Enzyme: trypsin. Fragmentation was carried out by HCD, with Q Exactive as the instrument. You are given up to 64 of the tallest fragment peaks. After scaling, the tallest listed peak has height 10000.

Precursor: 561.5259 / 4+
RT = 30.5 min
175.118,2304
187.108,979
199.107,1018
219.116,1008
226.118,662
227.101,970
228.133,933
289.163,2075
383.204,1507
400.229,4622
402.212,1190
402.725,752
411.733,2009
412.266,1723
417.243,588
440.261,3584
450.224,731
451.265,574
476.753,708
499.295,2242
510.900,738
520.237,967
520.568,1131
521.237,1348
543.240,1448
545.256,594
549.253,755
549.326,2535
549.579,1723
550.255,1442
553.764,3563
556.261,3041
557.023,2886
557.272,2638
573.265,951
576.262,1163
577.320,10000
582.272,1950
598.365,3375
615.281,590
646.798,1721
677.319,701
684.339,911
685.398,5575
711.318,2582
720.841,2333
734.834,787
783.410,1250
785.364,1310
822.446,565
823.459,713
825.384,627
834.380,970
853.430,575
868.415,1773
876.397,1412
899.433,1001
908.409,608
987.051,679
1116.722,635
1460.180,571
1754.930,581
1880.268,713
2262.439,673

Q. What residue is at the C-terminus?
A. R = arginine.

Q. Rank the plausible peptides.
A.
#1 RSPVHPESSEGEEHSVVPQR - 0.99

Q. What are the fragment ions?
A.
m/z 175.12: y1
m/z 400.23: y3
m/z 499.30: y4
m/z 598.37: y5
m/z 685.40: y6
m/z 822.45: y7
m/z 411.73: y7(2+)
m/z 677.32: y12(2+)
m/z 720.84: y13(2+)
m/z 785.36: y14(2+)
m/z 556.26: y15(3+)
m/z 440.26: b4
m/z 577.32: b5
m/z 289.16: b5(2+)
m/z 402.21: b7(2+)
m/z 553.76: b10(2+)
m/z 582.27: b11(2+)
m/z 646.80: b12(2+)
m/z 711.32: b13(2+)
m/z 520.24: b14(3+)
m/z 549.25: b15(3+)
m/z 615.28: b17(3+)
m/z 383.20: y3-NH3
m/z 402.73: y7-H2O(2+)
m/z 825.38: y15-NH3(2+)
m/z 545.26: b10-NH3(2+)
m/z 573.27: b11-H2O(2+)
m/z 412.27: a4
m/z 549.33: a5
m/z 557.02: precursor-H2O(4+)
m/z 557.27: precursor-NH3(4+)
m/z 187.11: int(SV)
m/z 199.11: int(PE-CO)
m/z 226.12: int(PQ)
m/z 227.10: int(PE)
m/z 520.57: b14(3+) iso1

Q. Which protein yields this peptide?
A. Filaggrin-2 (Flg2, Q2VIS4), residues 1197 to 1216.

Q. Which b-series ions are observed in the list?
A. b4, b5, b7, b10, b11, b12, b13, b14, b15 and b17.